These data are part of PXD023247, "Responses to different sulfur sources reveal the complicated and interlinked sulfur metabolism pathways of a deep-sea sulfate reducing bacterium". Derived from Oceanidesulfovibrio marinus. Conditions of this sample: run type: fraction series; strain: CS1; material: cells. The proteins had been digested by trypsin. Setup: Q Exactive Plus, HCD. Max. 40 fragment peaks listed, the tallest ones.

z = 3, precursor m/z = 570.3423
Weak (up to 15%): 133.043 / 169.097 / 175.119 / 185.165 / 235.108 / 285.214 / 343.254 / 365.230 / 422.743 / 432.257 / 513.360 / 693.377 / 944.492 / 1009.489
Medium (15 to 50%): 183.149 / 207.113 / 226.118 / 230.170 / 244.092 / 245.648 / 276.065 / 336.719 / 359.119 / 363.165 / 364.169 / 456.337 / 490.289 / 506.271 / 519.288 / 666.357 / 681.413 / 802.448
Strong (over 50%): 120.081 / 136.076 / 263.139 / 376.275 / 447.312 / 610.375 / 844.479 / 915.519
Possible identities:
#1 (tmt)-LLLC(cam)DALAYAK(tmt) 99%
PTMs: a TMT 6/10/11-plex tag on the N-terminus, carbamidomethylation on C4 and a TMT 6/10/11-plex tag on K11 | Formula: C73[13C]8H135N15[15N]2O20S | Precursor error: +3.0 ppm | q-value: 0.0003 | From protein: Probable cytosol aminopeptidase (pepA, A0ABX6NJZ2) | Position in protein: 384-394 | Taxon: Oceanidesulfovibrio marinus | Observed mass: 1708.005 Da | Order taken from the database: L3-D5
Explained peaks:
mz,ion
133.043,imm(C(cam))
136.076,imm(Y)
207.113,int AY-CO
230.170,cleaved tag
235.108,int AY
276.065,int C(cam)D
343.254,b(1)
376.275,y(1)
447.312,y(2)
456.337,b(2)
610.375,y(3)
681.413,y(4)
844.479,b(5)
915.519,b(6)